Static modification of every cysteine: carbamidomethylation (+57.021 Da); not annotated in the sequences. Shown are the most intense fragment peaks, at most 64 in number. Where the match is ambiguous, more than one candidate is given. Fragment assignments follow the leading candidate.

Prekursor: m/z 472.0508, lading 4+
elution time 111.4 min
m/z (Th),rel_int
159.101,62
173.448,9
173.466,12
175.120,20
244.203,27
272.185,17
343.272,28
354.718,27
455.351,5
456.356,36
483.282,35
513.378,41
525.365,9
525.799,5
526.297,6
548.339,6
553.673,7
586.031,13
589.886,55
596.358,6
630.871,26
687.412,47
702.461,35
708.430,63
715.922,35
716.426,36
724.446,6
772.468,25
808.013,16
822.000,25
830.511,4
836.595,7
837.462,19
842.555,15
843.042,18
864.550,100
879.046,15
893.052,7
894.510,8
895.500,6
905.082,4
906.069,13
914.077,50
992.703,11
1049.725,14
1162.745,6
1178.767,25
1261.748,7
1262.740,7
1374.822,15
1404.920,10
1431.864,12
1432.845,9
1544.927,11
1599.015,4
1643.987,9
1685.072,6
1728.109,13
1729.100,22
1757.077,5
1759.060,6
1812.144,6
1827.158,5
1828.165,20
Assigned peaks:
ion	m/z
y(1) +R	175.12
y(5)	596.36
y(6) +K	724.45
z(1) +R	159.10
z(2) +L	272.19
z(4) +NP	483.28
z(6) +KP	708.43
z(6)++	354.72
z(9)++ +RGE	525.80
z(11)++ +LP	630.87
z(12)++ +L	687.41
z(13)++ +G	715.92
z(14)++ +L	772.47
z(15)++ +V	822.00
z(15)+++	548.34
z(16)+++ +I	586.03
c(2) +II	244.20
c(3) +V	343.27
c(4) +L	456.36
c(5) +G	513.38
c(8) +LLP	836.60
c(9) +R	992.70
c(10) +G	1049.73
c(10)++	525.37
c(11) +E	1178.77
c(11)++	589.89
c(13)++ +KP	702.46
c(15)++ +NP	808.01
c(16) +L	1728.11
c(16)++	864.55
z(8)+H	895.50
z(11)+H	1261.75
z(12)+H	1374.82
z(14)+H	1544.93
z(16)+H	1757.08
c(4)-H	455.35
z(9)++ 13C	526.30
z(13)++ 13C	716.43
z(11)+H 13C	1262.74
c(16) 13C	1729.10
Call: IIVLGLLPRGEKPNPLR - 99%
Modifications: none | From protein: Platelet-activating factor acetylhydrolase IB subunit alpha2 (Pafah1b2, Q61206) | Organism: Mus musculus | Measured neutral mass: 1884.174 Da

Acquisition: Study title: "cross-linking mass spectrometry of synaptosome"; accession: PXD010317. The sample derives from Mus musculus. Proteolytic enzyme: trypsin. For these measurements the instrument was LTQ Orbitrap Elite and fragmentation was done by ETD.